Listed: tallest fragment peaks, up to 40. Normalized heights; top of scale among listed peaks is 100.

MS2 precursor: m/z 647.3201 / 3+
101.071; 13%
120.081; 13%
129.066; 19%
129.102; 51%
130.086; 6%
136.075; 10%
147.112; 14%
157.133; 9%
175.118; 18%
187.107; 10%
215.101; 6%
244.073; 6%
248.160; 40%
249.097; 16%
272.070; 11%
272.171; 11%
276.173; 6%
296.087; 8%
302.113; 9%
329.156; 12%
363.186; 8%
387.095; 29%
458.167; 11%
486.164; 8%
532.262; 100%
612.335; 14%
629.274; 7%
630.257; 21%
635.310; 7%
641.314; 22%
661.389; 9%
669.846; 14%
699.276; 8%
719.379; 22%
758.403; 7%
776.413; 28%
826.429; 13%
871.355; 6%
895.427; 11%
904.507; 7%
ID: QC[+57.0215]DVVDTAFKN[+0.9840]GLKDTK, 99%
Mods: carbamidomethylation on C2 and deamidation on N11; Elemental formula: C82H134N22O30S; Calculated monoisotopic mass: 1938.9357 Da; Mass error: +1.4 ppm; Share of listed intensity explained: 56%; Bonds covered: 10 of 16; Source protein: Tektin-1 (TEKT1, Q969V4); Protein positions: 256-272; Taxon: Homo sapiens; Residues the ladder does not order: Q1-C2, D3-V4, T7-F9, G12-K14
Explained peaks: 101.071 -> a1, 120.081 -> imm(F), 129.102 -> y1-18, 130.086 -> y1-17, 147.112 -> y1, 187.107 -> DV-28 internal, 215.101 -> DV internal, 248.160 -> y2, 272.070 -> b2-17, 363.186 -> y3, 387.095 -> b3-17, 486.164 -> b4-17, 612.335 -> y11(2+), 641.314 -> parent-18(3+), 661.389 -> y6, 669.846 -> y12(2+), 699.276 -> b6-18, 719.379 -> y13(2+), 758.403 -> y7-18, 776.413 -> y7, 826.429 -> y15(2+), 871.355 -> b8-18, 904.507 -> y8

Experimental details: Sampled organism(s): Homo sapiens. Experimental condition: material: ejaculated spermatozoa. The peptides come from proteins digested with trypsin. Fragmented using HCD.